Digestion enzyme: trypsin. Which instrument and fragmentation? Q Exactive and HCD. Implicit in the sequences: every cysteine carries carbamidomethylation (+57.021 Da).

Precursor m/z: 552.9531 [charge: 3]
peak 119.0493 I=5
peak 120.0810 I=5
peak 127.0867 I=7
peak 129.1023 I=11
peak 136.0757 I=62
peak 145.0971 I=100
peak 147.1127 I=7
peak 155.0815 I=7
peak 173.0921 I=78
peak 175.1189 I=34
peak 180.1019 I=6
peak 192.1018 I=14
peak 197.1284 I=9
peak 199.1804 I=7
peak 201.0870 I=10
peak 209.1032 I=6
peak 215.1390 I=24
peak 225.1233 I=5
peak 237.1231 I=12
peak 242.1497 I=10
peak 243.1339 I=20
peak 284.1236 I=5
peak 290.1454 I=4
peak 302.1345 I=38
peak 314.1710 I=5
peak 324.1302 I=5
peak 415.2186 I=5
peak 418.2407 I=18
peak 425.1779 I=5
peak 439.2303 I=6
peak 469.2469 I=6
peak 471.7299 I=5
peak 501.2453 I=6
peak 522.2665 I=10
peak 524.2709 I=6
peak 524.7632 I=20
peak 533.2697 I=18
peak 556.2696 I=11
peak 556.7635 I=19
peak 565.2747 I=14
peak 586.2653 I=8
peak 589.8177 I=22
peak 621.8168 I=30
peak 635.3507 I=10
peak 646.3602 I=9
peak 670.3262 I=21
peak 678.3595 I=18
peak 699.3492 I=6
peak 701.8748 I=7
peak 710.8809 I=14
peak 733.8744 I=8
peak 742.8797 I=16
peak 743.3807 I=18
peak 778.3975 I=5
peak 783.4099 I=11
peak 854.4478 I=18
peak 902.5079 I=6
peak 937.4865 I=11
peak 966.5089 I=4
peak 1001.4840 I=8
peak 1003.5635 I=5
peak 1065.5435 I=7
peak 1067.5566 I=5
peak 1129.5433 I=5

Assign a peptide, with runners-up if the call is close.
{"TAEIIQM[Oxidation]ALHDKDR": "99%"}

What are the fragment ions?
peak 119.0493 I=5 ?
peak 120.0810 I=5 ?
peak 127.0867 I=7 ?
peak 129.1023 I=11 ?
peak 136.0757 I=62 ?
peak 145.0971 I=100 a2
peak 147.1127 I=7 ?
peak 155.0815 I=7 b2-H2O
peak 173.0921 I=78 b2
peak 175.1189 I=34 y1
peak 180.1019 I=6 ?
peak 192.1018 I=14 ?
peak 197.1284 I=9 ?
peak 199.1804 I=7 ?
peak 201.0870 I=10 AE internal
peak 209.1032 I=6 ?
peak 215.1390 I=24 EI-CO internal
peak 225.1233 I=5 EI-H2O internal
peak 237.1231 I=12 ?
peak 242.1497 I=10 IQ internal
peak 243.1339 I=20 EI internal
peak 284.1236 I=5 b3-H2O
peak 290.1454 I=4 y2
peak 302.1345 I=38 b3
peak 314.1710 I=5 AEI internal
peak 324.1302 I=5 ?
peak 415.2186 I=5 b4
peak 418.2407 I=18 y3
peak 425.1779 I=5 ?
peak 439.2303 I=6 ?
peak 469.2469 I=6 y8-CH4SO(2+)
peak 471.7299 I=5 ?
peak 501.2453 I=6 y8(2+)
peak 522.2665 I=10 ?
peak 524.2709 I=6 ?
peak 524.7632 I=20 ?
peak 533.2697 I=18 y4
peak 556.2696 I=11 y9-H2O(2+)
peak 556.7635 I=19 y9-NH3(2+)
peak 565.2747 I=14 y9(2+)
peak 586.2653 I=8 ?
peak 589.8177 I=22 y10-CH4SO(2+)
peak 621.8168 I=30 y10(2+)
peak 635.3507 I=10 ?
peak 646.3602 I=9 y11-CH4SO(2+)
peak 670.3262 I=21 y5
peak 678.3595 I=18 y11(2+)
peak 699.3492 I=6 ?
peak 701.8748 I=7 ?
peak 710.8809 I=14 y12-CH4SO(2+)
peak 733.8744 I=8 y12-H2O(2+)
peak 742.8797 I=16 y12(2+)
peak 743.3807 I=18 y12(2+) M+1
peak 778.3975 I=5 y13(2+)
peak 783.4099 I=11 y6
peak 854.4478 I=18 y7
peak 902.5079 I=6 ?
peak 937.4865 I=11 y8-CH4SO
peak 966.5089 I=4 ?
peak 1001.4840 I=8 y8
peak 1003.5635 I=5 ?
peak 1065.5435 I=7 y9-CH4SO
peak 1067.5566 I=5 ?
peak 1129.5433 I=5 y9

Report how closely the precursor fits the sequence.
Theoretical m/z = 552.9506, thus error = +4.4 ppm.

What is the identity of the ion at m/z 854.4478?
mz=854.4478; ion=y7; description=the last 7 residues (ALHDKDR), charge 1+

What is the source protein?
DUF1911 domain-containing protein (Cthe_1196, A3DEP9, Acetivibrio thermocellus), residues 164 to 177; it is shared, with other genes numbering 1.

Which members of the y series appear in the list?
y1, y2, y3, y4, y5, y6, y7, y8, y9, y10, y11, y12 and y13.